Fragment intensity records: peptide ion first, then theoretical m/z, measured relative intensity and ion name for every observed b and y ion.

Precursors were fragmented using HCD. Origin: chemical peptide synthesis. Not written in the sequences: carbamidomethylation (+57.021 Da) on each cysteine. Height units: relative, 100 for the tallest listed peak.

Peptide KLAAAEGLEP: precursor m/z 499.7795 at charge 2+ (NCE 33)
116.071: 100% "y1", 242.186: 1% "b2", 245.113: 2% "y2", 292.674: 1% "b6(2+)"
313.223: 2% "b3", 321.184: 1% "b7(2+)", 384.261: 4% "b4", 455.298: 5% "b5"
584.340: 6% "b6", 641.362: 21% "b7", 754.446: 21% "b8", 883.488: 20% "b9"

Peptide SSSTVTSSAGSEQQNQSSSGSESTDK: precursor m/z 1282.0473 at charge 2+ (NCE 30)
147.113: 11% "y1", 262.140: 22% "y2", 363.151: 17% "b4", 363.187: 19% "y3"
450.219: 67% "y4", 462.219: 26% "b5", 563.267: 20% "b6", 579.262: 30% "y5"
650.299: 12% "b7", 666.294: 24% "y6", 723.316: 56% "y7", 737.331: 8% "b8"
810.348: 59% "y8", 897.380: 79% "y9", 984.412: 100% "y10", 1051.441: 13% "y21(2+)"
1112.470: 33% "y11", 1209.523: 13% "b13", 1226.513: 63% "y12", 1337.582: 27% "b14"
1354.572: 39% "y13", 1482.630: 24% "y14", 1611.673: 17% "y15", 1698.705: 21% "y16"
1755.726: 57% "y17", 1826.763: 29% "y18", 1913.796: 10% "y19"

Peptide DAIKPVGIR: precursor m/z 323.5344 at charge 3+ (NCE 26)
144.605: 1% "y2(2+)", 173.116: 1% "y3(2+)", 175.119: 9% "y1", 187.071: 13% "b2"
214.629: 1% "b4(2+)", 222.650: 1% "y4(2+)", 263.155: 1% "b5(2+)", 271.176: 20% "y5(2+)"
288.203: 5% "y2", 300.155: 1% "b3", 335.224: 28% "y6(2+)", 345.224: 62% "y3"
391.766: 6% "y7(2+)", 427.285: 5% "y8(2+)", 428.250: 1% "b4", 444.293: 10% "y4"
525.303: 3% "b5", 541.346: 100% "y5", 669.441: 3% "y6", 681.393: 1% "b7"

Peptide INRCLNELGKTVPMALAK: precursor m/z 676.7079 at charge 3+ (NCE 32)
147.113: 93% "y1", 218.150: 42% "y2", 228.134: 13% "b2", 331.234: 25% "y3"
450.721: 12% "b7(2+)", 544.266: 11% "b4", 630.364: 100% "y6", 650.346: 11% "b11(2+)"
657.350: 11% "b5", 699.880: 12% "b12(2+)", 729.433: 13% "y7", 771.393: 28% "b6"
830.480: 53% "y8", 849.445: 23% "b15(2+)", 900.436: 80% "b7", 1013.520: 31% "b8"
1015.597: 32% "y10", 1070.541: 42% "b9"